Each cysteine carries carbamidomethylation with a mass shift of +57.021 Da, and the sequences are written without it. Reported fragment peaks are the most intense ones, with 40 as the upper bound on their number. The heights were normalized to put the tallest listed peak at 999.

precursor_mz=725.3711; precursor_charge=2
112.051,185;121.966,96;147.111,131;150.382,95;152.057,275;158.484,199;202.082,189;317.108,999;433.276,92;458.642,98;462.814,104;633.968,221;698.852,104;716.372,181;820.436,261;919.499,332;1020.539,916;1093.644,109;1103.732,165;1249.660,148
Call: SNDLTVNCLTGKK (near certain)
Modifications: only the fixed ones
Elemental formula: C59H104N18O22S
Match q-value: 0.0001
Species: Escherichia coli
Neutral mass: 1448.728 Da
Marked peaks: 147.11 = y1+ | 433.28 = y4+ | 820.44 = y7+ | 919.50 = y8+ | 1020.54 = y9+ | 202.08 = b2+ | 317.11 = b3+ | 716.37 = p-H2O++

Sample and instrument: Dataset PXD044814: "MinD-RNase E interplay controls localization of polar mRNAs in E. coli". Taxon: Escherichia coli. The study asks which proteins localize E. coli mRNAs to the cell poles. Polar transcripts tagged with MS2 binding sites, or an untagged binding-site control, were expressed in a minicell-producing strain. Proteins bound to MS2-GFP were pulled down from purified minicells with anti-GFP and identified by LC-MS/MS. Conditions of this sample: strain: chi1488 (minicell-producing); material: minicells (cell poles); extract: anti-GFP pull-down of MS2-GFP-bound RNA, on-bead tryptic digest. Enzymatic digestion was performed using trypsin. Instrument of acquisition: Q Exactive Plus. Note that fragments of known charge are reported as if singly charged.